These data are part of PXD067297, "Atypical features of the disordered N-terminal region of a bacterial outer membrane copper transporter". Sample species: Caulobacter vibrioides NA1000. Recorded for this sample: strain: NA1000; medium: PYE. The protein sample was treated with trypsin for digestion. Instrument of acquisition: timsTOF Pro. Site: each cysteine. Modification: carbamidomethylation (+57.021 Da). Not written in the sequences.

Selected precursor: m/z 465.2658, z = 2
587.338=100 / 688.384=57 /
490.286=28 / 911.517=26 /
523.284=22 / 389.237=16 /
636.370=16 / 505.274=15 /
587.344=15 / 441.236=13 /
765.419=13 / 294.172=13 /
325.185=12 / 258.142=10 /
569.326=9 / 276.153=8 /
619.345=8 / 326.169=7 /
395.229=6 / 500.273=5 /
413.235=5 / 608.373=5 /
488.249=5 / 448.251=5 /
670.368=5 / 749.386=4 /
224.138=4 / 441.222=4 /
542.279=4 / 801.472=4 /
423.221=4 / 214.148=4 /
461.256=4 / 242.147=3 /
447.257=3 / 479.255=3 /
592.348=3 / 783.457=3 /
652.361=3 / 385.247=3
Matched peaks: y2 at 276.153, y3 at 389.237, y4 at 490.286, y5 at 587.338, y5^2+ at 294.172, y6 at 688.384, y7 at 801.472, b2 at 242.147, y2-H2O at 258.142, y5-H2O at 569.326, y6-H2O at 670.368, y7-H2O at 783.457, b2-H2O at 224.138, b3-H2O at 325.185, b3-NH3 at 326.169, b4-NH3 at 423.221, b5-H2O at 523.284, b6-H2O at 636.370, internal LTPT at 413.235, internal PTIE at 441.236
ID: QLTPTIEK
Reliability: very strong
Other possibilities: none
PTMs: none
Chemical formula: C41H72N10O14
Precursor error: -6.3 ppm
Backbone bonds with an ion: 6 of 7
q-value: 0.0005
Protein: Thioredoxin (CCNA_00109, A0A0H3C5Z7)
Protein positions: 52-59
Taxon: Caulobacter vibrioides